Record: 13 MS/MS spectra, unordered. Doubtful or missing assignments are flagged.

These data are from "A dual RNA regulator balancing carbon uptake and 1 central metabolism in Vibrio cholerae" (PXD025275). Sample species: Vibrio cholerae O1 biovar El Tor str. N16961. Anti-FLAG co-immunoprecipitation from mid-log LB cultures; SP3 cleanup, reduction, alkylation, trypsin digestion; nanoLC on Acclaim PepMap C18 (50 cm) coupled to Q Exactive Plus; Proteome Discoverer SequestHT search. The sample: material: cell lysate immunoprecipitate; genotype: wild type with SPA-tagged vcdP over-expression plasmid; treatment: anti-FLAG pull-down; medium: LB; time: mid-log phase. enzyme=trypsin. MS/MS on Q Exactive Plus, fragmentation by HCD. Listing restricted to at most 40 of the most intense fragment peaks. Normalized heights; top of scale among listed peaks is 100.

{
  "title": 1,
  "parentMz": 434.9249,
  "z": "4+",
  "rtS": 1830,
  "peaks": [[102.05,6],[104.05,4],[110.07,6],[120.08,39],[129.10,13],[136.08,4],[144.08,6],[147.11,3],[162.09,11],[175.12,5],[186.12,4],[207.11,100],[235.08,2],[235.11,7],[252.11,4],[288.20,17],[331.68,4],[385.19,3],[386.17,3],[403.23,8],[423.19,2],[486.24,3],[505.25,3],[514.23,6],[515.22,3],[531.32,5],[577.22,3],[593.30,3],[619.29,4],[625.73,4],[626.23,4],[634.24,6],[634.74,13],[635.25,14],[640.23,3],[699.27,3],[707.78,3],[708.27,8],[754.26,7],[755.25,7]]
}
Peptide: unknown

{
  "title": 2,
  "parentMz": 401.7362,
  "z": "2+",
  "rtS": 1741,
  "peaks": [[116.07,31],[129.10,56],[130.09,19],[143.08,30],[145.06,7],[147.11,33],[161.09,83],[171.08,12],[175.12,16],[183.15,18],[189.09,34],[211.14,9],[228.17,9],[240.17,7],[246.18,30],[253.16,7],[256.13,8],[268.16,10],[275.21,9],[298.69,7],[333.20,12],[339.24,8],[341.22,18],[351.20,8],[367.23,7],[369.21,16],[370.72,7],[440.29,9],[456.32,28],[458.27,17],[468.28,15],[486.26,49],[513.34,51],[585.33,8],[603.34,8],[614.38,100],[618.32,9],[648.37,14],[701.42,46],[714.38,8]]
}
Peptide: TSPKLEK (speculative, 35%)
Labelled peaks:
- y1, 147.11
- y5, 614.38
- y6, 701.42
- b2, 189.09
- y1-H2O, 129.10
- y1-NH3, 130.09
- y5-H2O++, 298.69
- b2-H2O, 171.08
- a2, 161.09
- int(PKL), 339.24
- int(PKLE), 468.28

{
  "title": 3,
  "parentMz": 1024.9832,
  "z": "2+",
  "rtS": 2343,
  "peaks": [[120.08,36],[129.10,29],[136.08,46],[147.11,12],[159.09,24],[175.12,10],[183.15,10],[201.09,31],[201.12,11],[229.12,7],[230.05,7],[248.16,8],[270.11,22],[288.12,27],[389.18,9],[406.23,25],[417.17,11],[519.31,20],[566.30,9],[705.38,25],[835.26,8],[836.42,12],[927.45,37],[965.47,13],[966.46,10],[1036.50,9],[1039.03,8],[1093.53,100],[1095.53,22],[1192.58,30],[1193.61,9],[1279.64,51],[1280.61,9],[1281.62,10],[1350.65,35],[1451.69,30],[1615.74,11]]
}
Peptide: unidentified

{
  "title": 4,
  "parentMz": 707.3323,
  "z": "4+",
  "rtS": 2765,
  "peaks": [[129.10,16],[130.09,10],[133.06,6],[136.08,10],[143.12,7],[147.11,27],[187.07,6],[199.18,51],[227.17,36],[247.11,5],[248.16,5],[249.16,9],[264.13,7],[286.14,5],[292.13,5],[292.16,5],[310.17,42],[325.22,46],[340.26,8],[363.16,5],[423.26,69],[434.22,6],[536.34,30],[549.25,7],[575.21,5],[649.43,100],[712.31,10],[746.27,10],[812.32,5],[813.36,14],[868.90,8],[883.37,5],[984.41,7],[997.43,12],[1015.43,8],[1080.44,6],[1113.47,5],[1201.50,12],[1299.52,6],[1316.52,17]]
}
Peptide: no reliable match

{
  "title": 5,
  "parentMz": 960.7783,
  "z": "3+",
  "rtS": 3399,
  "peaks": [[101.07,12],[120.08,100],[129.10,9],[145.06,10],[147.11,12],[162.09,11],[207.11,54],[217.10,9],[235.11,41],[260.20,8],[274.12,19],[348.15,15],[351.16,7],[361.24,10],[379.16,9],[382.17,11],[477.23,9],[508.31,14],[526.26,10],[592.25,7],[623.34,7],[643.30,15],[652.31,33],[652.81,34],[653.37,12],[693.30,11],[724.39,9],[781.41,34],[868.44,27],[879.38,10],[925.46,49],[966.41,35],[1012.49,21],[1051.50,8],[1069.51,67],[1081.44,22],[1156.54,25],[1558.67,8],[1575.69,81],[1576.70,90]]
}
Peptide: no peptide assigned

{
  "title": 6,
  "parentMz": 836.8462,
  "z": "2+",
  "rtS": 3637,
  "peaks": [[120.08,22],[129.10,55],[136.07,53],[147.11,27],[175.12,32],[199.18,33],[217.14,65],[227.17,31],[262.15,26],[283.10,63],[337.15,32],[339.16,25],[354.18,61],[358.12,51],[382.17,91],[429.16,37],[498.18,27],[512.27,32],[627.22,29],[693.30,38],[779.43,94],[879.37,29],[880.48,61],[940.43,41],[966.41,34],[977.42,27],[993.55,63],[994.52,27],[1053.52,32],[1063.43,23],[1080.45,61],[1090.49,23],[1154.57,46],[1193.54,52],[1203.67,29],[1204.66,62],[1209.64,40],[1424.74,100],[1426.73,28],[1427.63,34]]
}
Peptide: not identified

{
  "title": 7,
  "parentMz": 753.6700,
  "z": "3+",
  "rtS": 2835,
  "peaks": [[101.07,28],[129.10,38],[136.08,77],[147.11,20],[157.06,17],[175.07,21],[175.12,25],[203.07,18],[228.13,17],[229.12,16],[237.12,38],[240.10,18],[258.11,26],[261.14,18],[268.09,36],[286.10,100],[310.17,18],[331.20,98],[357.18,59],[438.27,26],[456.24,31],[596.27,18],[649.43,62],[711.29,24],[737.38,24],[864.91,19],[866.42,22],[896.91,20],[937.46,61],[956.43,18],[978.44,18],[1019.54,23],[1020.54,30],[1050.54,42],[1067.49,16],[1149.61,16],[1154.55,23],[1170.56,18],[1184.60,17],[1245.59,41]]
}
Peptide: unknown

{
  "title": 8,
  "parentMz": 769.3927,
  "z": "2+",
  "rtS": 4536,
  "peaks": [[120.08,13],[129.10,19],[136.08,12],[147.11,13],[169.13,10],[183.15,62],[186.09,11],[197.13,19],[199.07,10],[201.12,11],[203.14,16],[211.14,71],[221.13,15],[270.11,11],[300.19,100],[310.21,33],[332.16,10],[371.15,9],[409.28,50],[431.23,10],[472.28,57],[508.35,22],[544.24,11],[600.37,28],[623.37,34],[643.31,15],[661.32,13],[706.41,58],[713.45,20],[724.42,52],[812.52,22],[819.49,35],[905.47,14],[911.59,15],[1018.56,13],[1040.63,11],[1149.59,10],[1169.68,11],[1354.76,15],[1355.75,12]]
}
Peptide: DTATMLDMLAQSIK (fair, 80%)
Labelled peaks:
- y1, 147.11
- y8, 905.47
- y9, 1018.56
- y10, 1149.59
- y1-H2O, 129.10
- b2-H2O, 199.07
- b3-H2O, 270.11
- b4-H2O, 371.15

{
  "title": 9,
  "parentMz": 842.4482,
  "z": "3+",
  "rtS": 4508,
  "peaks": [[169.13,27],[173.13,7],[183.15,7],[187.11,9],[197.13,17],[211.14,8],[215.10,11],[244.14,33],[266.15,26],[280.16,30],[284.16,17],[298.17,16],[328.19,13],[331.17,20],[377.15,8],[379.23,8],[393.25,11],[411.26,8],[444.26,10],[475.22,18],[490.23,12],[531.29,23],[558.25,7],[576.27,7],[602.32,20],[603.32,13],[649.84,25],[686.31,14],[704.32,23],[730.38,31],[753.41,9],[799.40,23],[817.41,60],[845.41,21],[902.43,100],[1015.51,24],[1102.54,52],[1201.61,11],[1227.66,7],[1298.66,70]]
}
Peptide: not identified

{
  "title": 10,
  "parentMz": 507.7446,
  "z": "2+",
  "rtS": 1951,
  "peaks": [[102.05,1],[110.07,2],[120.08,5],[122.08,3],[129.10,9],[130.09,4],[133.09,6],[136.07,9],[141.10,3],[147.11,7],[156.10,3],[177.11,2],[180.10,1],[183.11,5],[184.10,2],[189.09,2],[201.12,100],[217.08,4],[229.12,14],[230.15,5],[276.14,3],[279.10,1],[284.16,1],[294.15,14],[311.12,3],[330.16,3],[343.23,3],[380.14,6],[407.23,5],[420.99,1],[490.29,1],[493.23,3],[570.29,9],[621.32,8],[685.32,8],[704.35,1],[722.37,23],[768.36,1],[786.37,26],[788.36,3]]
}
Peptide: LDTFEFDK (speculative, 35%)
Labelled peaks:
- y1, 147.11
- y5, 685.32
- y6, 786.37
- b2, 229.12
- b3, 330.16
- y1-H2O, 129.10
- y1-NH3, 130.09
- y6-H2O, 768.36
- a2, 201.12
- int(DT-CO), 189.09
- int(DT), 217.08
- E immonium, 102.05
- F immonium, 120.08

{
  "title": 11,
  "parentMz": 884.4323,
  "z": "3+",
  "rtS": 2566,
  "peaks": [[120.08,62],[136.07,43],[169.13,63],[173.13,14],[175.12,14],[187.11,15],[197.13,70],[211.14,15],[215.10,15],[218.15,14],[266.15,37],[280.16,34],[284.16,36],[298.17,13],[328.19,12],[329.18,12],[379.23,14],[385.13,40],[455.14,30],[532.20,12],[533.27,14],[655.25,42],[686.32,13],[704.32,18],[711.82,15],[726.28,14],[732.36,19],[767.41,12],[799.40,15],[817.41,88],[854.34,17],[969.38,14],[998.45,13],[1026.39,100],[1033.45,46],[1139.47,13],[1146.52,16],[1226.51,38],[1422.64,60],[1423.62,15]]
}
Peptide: unknown

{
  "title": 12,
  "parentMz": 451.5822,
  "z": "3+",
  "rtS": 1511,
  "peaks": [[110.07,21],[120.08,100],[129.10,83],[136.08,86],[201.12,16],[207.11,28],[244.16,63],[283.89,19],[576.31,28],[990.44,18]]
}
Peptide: KVAREYQSFPK (tentative, 60%)
Labelled peaks:
- y2, 244.16
- y1-H2O, 129.10
- F immonium, 120.08
- Y immonium, 136.08

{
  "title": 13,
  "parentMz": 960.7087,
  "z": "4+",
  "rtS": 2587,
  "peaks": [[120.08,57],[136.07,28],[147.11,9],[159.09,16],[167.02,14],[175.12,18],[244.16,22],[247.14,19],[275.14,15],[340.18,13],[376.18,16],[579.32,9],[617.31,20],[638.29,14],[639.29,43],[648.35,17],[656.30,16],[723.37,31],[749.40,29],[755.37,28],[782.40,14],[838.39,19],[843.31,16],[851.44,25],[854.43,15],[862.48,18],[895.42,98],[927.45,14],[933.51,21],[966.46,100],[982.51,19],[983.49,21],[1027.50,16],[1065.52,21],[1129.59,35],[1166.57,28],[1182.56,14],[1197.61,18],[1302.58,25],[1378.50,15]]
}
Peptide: unidentified